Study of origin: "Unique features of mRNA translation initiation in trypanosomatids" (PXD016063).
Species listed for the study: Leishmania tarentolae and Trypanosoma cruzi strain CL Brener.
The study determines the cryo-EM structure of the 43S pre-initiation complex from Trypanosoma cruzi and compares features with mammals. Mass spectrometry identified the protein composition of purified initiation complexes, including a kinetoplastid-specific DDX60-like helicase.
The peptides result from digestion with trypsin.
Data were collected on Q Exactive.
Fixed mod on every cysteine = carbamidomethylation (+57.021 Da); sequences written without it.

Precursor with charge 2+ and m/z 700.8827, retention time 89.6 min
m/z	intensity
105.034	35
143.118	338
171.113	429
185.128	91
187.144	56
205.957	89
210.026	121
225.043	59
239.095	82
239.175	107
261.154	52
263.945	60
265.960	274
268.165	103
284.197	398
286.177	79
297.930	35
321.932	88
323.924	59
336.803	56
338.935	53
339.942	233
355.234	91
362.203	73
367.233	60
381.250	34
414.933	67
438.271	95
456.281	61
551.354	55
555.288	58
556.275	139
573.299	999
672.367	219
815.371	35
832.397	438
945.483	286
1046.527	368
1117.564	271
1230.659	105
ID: AVLATLCVPNTNK (99%)
Error: +1.1 ppm
Cleavages seen: 9 of 12
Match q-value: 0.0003
Observed mass: 1399.751 Da
Residues the ladder does not order: A1-V2, P9-N10, N12-K13
Peak labels: 143.118 [a2]; 171.113 [b2]; 185.128 [int. LA]; 261.154 [y2]; 268.165 [int. LAT-H2O]; 284.197 [b3]; 286.177 [int. LAT]; 355.234 [b4]; 362.203 [y3]; 438.271 [b5-H2O]; 456.281 [b5]; 551.354 [b6-H2O]; 555.288 [y5-H2O]; 556.275 [y5-NH3]; 573.299 [y5]; 672.367 [y6]; 815.371 [y7-NH3]; 832.397 [y7]; 945.483 [y8]; 1046.527 [y9]; 1117.564 [y10]; 1230.659 [y11]